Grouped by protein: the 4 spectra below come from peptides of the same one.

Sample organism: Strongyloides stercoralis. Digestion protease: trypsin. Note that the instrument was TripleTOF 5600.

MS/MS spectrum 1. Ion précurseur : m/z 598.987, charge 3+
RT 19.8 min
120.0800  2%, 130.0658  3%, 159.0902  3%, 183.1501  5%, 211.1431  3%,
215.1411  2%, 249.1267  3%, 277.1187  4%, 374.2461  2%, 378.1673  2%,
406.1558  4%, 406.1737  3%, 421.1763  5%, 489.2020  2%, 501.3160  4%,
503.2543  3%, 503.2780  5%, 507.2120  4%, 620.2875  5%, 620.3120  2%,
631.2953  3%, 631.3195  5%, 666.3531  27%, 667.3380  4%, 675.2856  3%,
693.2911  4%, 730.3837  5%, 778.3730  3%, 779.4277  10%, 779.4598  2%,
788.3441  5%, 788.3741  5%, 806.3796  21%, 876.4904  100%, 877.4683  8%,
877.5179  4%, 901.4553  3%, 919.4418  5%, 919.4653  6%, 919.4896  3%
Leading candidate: ITFEEWLPIYEQVK (99%)
Peak annotations: {"y7": 876.4904, "y5": 666.3531, "b6": 806.3796, "b7": 919.4653, "int(PIYEQV)": 730.3837, "int(YEQ)": 421.1763, "b6-H2O": 788.3741, "int(TFEE)": 507.2120, "int(FE)": 277.1187, "int(PIYE)": 503.2543, "int(TF)": 249.1267, "b7-H2O": 901.4553, "y3": 374.2461, "immonium F": 120.0800, "b2": 215.1411, "int(TFE)": 378.1673}

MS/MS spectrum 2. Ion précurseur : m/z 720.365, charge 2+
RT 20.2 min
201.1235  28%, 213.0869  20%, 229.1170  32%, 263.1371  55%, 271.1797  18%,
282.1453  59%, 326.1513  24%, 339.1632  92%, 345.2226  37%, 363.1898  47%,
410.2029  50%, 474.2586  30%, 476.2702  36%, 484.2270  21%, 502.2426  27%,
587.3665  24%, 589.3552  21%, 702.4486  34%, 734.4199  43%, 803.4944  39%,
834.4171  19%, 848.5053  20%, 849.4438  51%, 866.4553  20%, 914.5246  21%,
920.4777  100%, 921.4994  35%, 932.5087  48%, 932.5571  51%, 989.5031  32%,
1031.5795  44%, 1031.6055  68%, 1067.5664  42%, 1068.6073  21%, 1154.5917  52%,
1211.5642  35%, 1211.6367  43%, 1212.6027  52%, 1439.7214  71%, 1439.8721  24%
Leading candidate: EVGSFADFLEGLR (99%)
Peak annotations: {"y8": 920.4777, "y10": 1154.5917, "y7": 849.4438, "y6": 734.4199, "y9": 1067.5664, "y3": 345.2226, "b2": 229.1170, "y4": 474.2586, "a2": 201.1235, "y2-NH3": 271.1797}

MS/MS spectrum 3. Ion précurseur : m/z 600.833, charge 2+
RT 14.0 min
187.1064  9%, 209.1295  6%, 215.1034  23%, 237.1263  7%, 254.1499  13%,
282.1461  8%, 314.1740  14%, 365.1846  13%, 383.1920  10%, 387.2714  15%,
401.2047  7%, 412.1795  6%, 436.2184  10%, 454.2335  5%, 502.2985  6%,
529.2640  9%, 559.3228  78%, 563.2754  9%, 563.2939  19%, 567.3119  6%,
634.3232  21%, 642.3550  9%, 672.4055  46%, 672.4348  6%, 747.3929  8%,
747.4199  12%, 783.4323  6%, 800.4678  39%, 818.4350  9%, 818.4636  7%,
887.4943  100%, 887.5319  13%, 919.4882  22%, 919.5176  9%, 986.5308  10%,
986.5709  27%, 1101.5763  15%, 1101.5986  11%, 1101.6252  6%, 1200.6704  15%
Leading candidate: VDVSQIGDVIR (99%)
Peak annotations: {"y8": 887.4943, "y5": 559.3228, "y6": 672.4055, "y7": 800.4678, "y9": 986.5709, "b2": 215.1034, "p": 1200.6704, "y3": 387.2714, "b3": 314.1740, "y10": 1101.5986, "b4-H2O": 383.1920, "a2": 187.1064, "b6": 642.3550, "b5": 529.2640, "b4": 401.2047, "y4": 502.2985, "y7-NH3": 783.4323}

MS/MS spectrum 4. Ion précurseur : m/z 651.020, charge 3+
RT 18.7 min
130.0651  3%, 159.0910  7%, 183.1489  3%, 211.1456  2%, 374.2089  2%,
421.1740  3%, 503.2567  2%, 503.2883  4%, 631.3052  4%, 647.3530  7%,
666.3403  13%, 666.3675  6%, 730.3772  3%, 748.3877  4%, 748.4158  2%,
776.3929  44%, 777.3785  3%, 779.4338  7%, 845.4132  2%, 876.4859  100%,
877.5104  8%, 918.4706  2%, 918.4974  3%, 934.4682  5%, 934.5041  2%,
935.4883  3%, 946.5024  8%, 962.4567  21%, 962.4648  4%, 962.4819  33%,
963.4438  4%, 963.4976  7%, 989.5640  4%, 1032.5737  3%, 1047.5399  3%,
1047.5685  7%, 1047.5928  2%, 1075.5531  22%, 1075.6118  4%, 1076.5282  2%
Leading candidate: RITFEEWLPIYEQVK (99%)
Peak annotations: {"y7": 876.4859, "b6": 776.3929, "b8": 1075.5531, "y5": 666.3403, "immonium W": 159.0910, "y6": 779.4338, "b5": 647.3530, "y8": 989.5640, "int(PIYEQ)": 631.3052, "b7": 962.4648, "y4": 503.2883, "int(PIYEQV)": 730.3772, "int(LP-CO)": 183.1489, "int(YEQ)": 421.1740, "int(LP)": 211.1456, "int(PIY)": 374.2089}

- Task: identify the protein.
  EF-hand domain-containing protein (A0A0K0E289).

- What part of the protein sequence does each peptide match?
  VDVSQIGDVIR (22-32), RITFEEWLPIYEQVK (58-72), ITFEEWLPIYEQVK (59-72), EVGSFADFLEGLR (76-88).

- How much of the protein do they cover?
  That is 39 of 151 residues, so 26%.